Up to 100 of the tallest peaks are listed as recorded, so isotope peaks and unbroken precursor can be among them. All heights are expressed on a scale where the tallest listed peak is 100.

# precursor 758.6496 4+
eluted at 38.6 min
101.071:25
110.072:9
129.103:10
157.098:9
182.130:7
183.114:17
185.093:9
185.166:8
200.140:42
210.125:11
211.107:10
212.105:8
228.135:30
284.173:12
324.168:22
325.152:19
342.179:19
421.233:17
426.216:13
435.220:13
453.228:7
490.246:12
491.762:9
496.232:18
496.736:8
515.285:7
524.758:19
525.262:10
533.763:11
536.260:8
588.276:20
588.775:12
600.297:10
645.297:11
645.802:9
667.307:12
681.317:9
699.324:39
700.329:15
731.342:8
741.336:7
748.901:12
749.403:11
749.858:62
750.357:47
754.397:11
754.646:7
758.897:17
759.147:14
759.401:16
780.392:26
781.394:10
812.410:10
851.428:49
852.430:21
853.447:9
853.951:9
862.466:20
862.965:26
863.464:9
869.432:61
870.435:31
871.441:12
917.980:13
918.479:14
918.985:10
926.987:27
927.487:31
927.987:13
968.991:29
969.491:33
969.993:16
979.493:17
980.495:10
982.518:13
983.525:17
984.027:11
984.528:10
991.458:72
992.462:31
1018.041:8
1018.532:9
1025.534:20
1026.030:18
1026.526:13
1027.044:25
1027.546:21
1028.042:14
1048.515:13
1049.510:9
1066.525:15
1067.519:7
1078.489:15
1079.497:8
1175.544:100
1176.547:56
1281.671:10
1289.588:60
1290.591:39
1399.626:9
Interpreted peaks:
- 284.17: y2 +HK
- 421.23: y3 +H
- 536.26: y4 +D
- 699.32: y5 +Y
- 812.41: y6 +I
- 869.43: y7 +G
- 435.22: y7^2+
- 982.52: y8 +I
- 491.76: y8^2+
- 1281.67: y11 +GEL
- 748.90: y13^2+ +SK
- 862.47: y15^2+ +NL
- 926.99: y16^2+ +E
- 983.53: y17^2+ +L
- 1027.04: y18^2+ +S
- 667.31: b6
- 780.39: b7 +L
- 851.43: b8 +A
- 426.22: b8^2+
- 979.49: b9 +Q
- 490.25: b9^2+
- 1066.53: b10 +S
- 533.76: b10^2+
- 968.99: b18^2+
- 1025.53: b19^2+ +L
- 129.10: y1-18
- 681.32: y5-18
- 853.45: y15-18^2+
- 917.98: y16-18^2+
- 1018.04: y18-18^2+
- 325.15: b6-18^2+
- 1048.52: b10-18
- 524.76: b10-18^2+
- 185.17: a2
- 754.40: precursor-17^4+
- 200.14: internal-NL-28
- 228.14: internal-NL
- 101.07: imm(Q)
- 110.07: imm(H)
- 525.26: b10-18^2+ isotope
- 700.33: y5 isotope
- 749.40: y13^2+ isotope
- 754.65: precursor-17^4+ isotope
- 781.39: b7 isotope
- 852.43: b8 isotope
- 853.95: y15-18^2+ isotope
- 862.97: y15^2+ isotope
- 863.46: y15^2+ 2nd isotope
- 870.44: y7 isotope
- 871.44: y7 2nd isotope
- 918.48: y16-18^2+ isotope
- 918.99: y16-18^2+ 2nd isotope
- 927.49: y16^2+ isotope
- 927.99: y16^2+ 2nd isotope
- 969.49: b18^2+ isotope
- 969.99: b18^2+ 2nd isotope
- 980.50: b9 isotope
- 984.03: y17^2+ isotope
- 984.53: y17^2+ 2nd isotope
- 1026.03: b19^2+ isotope
- 1026.53: b19^2+ 2nd isotope
- 1027.55: y18^2+ isotope
- 1028.04: y18^2+ 2nd isotope
- 1049.51: b10-18 isotope
- 1067.52: b10 isotope
Top hit: LVDHSDLAQSLENLSKGELIGIYDHHK
Confidence in the match: almost certain, 99%
Runners-up: none close
Mods: none | Molecular formula: C133H211N37O44 | Calculated monoisotopic mass: 3030.5411 Da | Bonds covered: 17 of 26 | Protein: inorganic diphosphatase (C3Y92_11915, A0A4P6HRG7) | Neutral mass: 3030.569 Da | Peptide ends: one end was not made by the enzyme | Residues whose order the peaks leave open: L1-D6, N13-L14, S15-K16, G17-E18, H26-K27

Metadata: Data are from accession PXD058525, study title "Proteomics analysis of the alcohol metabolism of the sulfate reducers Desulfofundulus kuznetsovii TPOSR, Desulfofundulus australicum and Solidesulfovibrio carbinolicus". Sample conditions: material: cells; genotype: wild type; treatment: electron donor: ethanol; dose: 20 mM; medium: sulfate basal medium with cobalt and vitamin B12; time: mid-exponential phase. Enzyme used for proteolysis: trypsin. Instrument and fragmentation method: Orbitrap Exploris 480, HCD.